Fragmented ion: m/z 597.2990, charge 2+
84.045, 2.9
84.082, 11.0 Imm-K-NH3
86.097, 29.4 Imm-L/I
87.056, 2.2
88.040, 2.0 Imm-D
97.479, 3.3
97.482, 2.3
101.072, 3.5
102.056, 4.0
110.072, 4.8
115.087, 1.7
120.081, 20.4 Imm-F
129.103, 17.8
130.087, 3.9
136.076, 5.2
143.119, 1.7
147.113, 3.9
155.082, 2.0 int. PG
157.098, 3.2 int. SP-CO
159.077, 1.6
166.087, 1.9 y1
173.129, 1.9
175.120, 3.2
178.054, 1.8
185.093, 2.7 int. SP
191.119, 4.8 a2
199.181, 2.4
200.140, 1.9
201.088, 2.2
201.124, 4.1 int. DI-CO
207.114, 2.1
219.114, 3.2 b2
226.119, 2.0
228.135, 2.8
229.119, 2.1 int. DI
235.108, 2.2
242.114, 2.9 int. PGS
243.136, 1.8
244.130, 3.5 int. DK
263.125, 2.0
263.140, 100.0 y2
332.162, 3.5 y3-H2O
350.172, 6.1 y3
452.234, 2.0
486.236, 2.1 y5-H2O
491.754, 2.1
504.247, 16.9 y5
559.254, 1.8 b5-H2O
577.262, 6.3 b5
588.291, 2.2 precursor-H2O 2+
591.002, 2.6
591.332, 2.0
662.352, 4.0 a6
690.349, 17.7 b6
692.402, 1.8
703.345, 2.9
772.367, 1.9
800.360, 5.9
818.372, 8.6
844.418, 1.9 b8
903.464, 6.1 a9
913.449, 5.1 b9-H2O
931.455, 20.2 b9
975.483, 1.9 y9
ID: FADKDIPGSPF [very high]
Modifications: none; Formula: C56H80N12O17; Calculated mass: 1192.5764 Da; Backbone bonds with an ion: 6 of 10; Precursor neutral mass: 1192.583 Da; Specificity: one end was not made by the enzyme

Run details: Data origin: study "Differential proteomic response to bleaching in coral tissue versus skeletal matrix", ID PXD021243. The study compares how the proteome of coral tissue and skeletal matrix of Montipora capitata responds to thermal bleaching. Colonies were split into clonal halves kept at ambient (about 25 °C) or raised (about 30 °C) temperature. The runs deposited here are skeletal matrix samples from non-bleached corals. Recorded for this sample: organism: Montipora capitata; material: skeletal matrix; treatment: non-bleached. The protein sample was treated with trypsin for digestion. Fragment spectra were generated by HCD and measured on Q Exactive.